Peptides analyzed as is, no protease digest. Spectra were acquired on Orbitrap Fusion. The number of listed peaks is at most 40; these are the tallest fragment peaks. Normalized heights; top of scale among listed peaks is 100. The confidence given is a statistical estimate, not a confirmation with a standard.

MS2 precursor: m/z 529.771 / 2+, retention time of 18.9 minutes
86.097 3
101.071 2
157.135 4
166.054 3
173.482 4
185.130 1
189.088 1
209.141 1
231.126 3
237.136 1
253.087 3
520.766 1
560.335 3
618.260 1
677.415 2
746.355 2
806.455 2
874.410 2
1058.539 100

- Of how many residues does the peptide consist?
  9 residues long.

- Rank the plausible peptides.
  {"ALQKHVESM[Oxidation]": "99%"}

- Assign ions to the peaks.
  immonium L/I at 86.10; immonium Q at 101.07; a2 at 157.14; y1 at 166.05; b2 at 185.13; y2-CH4SO at 189.09; y2 at 253.09; precursor-H2O++ at 520.77; b5-H2O at 560.34; y5 at 618.26; b6 at 677.42; y6 at 746.36; b7 at 806.46; y7 at 874.41; precursor at 1058.54

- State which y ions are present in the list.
  y1, y2, y5, y6 and y7.

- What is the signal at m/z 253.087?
  The peak at m/z 253.087 comes from y2, that is, the last 2 residues (SM), charge 1+.

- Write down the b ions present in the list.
  b2, b6 and b7.